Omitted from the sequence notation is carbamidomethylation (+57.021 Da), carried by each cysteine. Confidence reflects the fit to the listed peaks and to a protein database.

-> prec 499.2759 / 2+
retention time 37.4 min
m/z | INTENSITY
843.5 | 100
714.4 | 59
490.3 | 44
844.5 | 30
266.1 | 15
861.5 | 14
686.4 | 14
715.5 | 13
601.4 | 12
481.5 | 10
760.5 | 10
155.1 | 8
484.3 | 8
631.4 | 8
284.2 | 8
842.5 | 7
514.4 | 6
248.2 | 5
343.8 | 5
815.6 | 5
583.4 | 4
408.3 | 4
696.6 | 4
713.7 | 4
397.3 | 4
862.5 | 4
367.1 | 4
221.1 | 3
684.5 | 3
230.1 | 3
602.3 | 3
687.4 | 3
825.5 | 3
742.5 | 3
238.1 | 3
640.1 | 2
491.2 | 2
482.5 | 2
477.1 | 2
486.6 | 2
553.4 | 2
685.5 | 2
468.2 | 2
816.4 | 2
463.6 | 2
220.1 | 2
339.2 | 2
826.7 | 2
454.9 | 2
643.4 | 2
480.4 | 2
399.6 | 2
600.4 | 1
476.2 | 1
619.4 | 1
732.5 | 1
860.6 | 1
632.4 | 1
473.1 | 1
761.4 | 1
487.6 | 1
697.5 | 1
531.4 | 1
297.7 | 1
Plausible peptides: {"AR[Label:13C(6)15N(4)]EFSLEK[Label:13C(6)15N(2)]": "very high, 99%"}
Mods: a heavy SILAC label on R2 and a heavy SILAC label on K8; Chemical formula: C31[13C]12H70N6[15N]6O14; Theoretical neutral mass: 996.5359 Da; Error: +1.3 ppm; Cleavages seen: 6 of 7; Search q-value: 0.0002; Source protein: Elongation factor G (fusA, A6QEJ9); Protein's organism: Staphylococcus aureus; Observed mass: 996.537 Da
Annotation: 155.1 = y1+, 284.2 = y2+, 397.3 = y3+, 484.3 = y4+, 631.4 = y5+, 760.5 = y6+, 238.1 = b2+, 367.1 = b3+, 514.4 = b4+, 601.4 = b5+, 714.4 = b6+, 843.5 = b7+, 742.5 = y6-H2O+, 221.1 = b2-NH3+, 583.4 = b5-H2O+, 696.6 = b6-H2O+, 825.5 = b7-H2O+, 686.4 = a6+, 815.6 = a7+, 490.3 = precursor-H2O++, 602.3 = b5+ isotope, 632.4 = y5+ isotope, 697.5 = b6-H2O+ isotope, 715.5 = b6+ isotope, 761.4 = y6+ isotope, 826.7 = b7-H2O+ isotope, 844.5 = b7+ isotope

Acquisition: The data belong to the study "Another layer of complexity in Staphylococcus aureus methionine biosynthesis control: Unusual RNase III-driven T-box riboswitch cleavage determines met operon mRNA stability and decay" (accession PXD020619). Origin (species): Staphylococcus aureus subsp. aureus str. Newman. The proteins underwent trypsin digestion. The method of fragmentation was CID. Fragment m/z values are accurate only to about 0.5.